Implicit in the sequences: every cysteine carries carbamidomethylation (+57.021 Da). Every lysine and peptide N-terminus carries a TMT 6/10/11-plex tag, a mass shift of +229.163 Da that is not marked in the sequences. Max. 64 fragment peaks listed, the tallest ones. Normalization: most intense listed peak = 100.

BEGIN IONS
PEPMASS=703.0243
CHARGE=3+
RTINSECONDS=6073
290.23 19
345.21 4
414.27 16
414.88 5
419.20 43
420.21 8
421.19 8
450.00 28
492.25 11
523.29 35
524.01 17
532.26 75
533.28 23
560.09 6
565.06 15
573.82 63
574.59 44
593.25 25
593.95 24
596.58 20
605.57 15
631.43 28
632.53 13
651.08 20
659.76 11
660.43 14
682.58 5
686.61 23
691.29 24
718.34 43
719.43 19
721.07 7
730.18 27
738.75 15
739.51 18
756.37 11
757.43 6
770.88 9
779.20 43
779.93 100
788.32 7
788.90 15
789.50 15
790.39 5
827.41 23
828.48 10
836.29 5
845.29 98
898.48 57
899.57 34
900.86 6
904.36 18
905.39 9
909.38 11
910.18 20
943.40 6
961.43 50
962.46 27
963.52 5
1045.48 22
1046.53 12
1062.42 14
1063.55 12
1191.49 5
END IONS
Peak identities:
mz,ion
290.23,y2
419.20,y3
532.26,y4
631.43,y5
718.34,y6
789.50,y7
904.36,y8
961.43,y9
1062.42,y10
605.57,y11^2+
492.25,b2
756.37,b4
827.41,b5
898.48,b6
1045.48,b7
573.82,b8^2+
659.76,b10^2+
738.75,b12^2+
788.90,b13^2+
845.29,b14^2+
909.38,b15^2+
943.40,y9-18
1191.49,y11-18
593.25,b3 or b9-18^2+
420.21,y3 M+1
533.28,y4 M+1
632.53,y5 M+1
719.43,y6 M+1
757.43,b4 M+1
790.39,y7 M+1
828.48,b5 M+1
899.57,b6 M+1
905.39,y8 M+1
962.46,y9 M+1
1046.53,b7 M+1
1063.55,y10 M+1
Possible peptides:
- YVTYAAFTGDASVLEDR	confident, 99%
Modified residues: only the fixed ones
Chemical formula: C92[13C]4H144N21[15N]O31
Theoretical neutral mass: 2106.0472 Da
Matched intensity: 61%
Order taken from the database: Y1-V2, T3-Y4, D16-R17

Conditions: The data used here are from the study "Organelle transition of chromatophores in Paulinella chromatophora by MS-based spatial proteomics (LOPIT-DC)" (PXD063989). Derived from Paulinella chromatophora. Sample conditions: material: cells; channels: 10 differential centrifugation fractions plus whole cell lysate. The sample was digested using trypsin. MS/MS on Orbitrap Fusion Lumos, fragmentation by CID. Low-resolution MS/MS; allow 0.5 m/z on fragment masses.